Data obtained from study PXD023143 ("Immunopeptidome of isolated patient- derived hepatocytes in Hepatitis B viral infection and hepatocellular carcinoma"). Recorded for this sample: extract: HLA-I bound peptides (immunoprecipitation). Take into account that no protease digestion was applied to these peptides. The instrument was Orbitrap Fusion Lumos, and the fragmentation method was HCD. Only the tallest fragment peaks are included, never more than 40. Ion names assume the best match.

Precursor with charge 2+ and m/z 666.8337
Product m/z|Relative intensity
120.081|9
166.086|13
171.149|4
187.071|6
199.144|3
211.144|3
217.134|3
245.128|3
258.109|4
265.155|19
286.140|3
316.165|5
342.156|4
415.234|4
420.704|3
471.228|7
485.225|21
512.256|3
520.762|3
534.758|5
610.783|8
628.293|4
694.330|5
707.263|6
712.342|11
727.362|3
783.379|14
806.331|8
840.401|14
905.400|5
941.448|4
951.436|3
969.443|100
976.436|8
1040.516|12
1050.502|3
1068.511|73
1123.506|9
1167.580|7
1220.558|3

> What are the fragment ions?
y1: 166.086
y2: 265.155
b3: 342.156
b7: 712.342
b8: 783.379
b9: 840.401
b9^2: 420.704
b10: 969.443
b10^2: 485.225
b11: 1068.511
b11^2: 534.758
b12: 1167.580
b7-H2O: 694.330
b10-H2O: 951.436
b11-H2O: 1050.502
a10: 941.448
a11: 1040.516
internal VV-CO: 171.149
internal GE: 187.071
internal VV: 199.144
internal AGE: 258.109
internal GEV: 286.140
immonium F: 120.081

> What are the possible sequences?
FGHPSSVAGEVVF
Conf.: almost certain

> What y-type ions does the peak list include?
y1 and y2.

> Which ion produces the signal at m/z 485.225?
The identity of the m/z 485.225 peak is b10^2: the first 10 residues (FGHPSSVAGE), charge 2+.